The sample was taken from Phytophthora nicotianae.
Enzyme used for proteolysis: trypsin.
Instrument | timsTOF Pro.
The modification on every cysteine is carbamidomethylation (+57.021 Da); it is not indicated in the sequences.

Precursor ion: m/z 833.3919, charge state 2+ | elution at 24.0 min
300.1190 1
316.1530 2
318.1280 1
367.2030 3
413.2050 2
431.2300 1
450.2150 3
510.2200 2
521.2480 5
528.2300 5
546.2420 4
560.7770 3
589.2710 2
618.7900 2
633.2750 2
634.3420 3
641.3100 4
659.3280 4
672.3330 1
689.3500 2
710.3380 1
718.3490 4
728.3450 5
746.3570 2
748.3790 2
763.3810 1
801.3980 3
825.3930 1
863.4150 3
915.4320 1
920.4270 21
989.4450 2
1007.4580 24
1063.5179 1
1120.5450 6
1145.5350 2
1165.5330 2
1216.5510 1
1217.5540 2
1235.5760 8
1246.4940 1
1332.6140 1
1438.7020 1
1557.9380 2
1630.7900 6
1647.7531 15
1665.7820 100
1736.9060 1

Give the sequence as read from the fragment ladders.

A precursor at m/z 833.3919 with charge 2+ means a neutral mass of 1664.769 Da.

Take water plus a proton (19.018) as the start and read the y series from the C-terminus:
y(n) 450.2150: +431.1972 = an unresolved gap
y(n) 521.2480: +71.0330 = A
y(n) 634.3420: +113.0940 = L/I
y(n) 748.3790: +114.0370 = N
y(n) 863.4150: +115.0360 = D
y(n) 920.4270: +57.0120 = G
y(n) 1007.4580: +87.0310 = S
y(n) 1120.5450: +113.0870 = L/I
y(n) 1235.5760: +115.0310 = D
From the last y ion up to MH+: 430.20 = an unresolved gap

b ions read from the N-terminal end; the starting point is a proton (1.007):
b(n) 318.1280: +317.1207 = a gap consistent with M + W
b(n) 546.2420: +228.1140 = a gap consistent with D + L/I, or E + V
b(n) 659.3280: +113.0860 = L/I
b(n) 746.3570: +87.0290 = S
b(n) 1145.5350: +399.1780 = an unresolved gap

From b 318.1280, y 1235.5760 and the neutral mass: 113.08 = L/I

Putting the steps together: <317.1207>LDLSGDNLA<431.1972>. This is not a full sequence. Leu and Ile weigh the same, so both are written L.

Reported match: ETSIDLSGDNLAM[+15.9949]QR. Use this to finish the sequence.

Gap 317.1207 -> ETS (317.122)
Gap 431.1972 -> M[+15.9949]QR (431.195)
Calculated mass 1664.768 Da; observed 1664.769 Da.

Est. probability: 0.99
Labelled peaks: b3-H2O at 300.1190; int(SID) at 316.1530; b3 at 318.1280; b4-H2O at 413.2050; y3 at 450.2150; y4 at 521.2480; b5-H2O at 528.2300; b5 at 546.2420; y10^2 at 560.7770; y5 at 634.3420; b6-H2O at 641.3100; b6 at 659.3280; y13^2 at 718.3490; b7-H2O at 728.3450; b7 at 746.3570; y6 at 748.3790; p-CH4SO^2 at 801.3980; y7 at 863.4150; y8 at 920.4270; y9-H2O at 989.4450; y9 at 1007.4580; y10 at 1120.5450; b11 at 1145.5350; y11-H2O at 1217.5540; y11 at 1235.5760; p at 1665.7820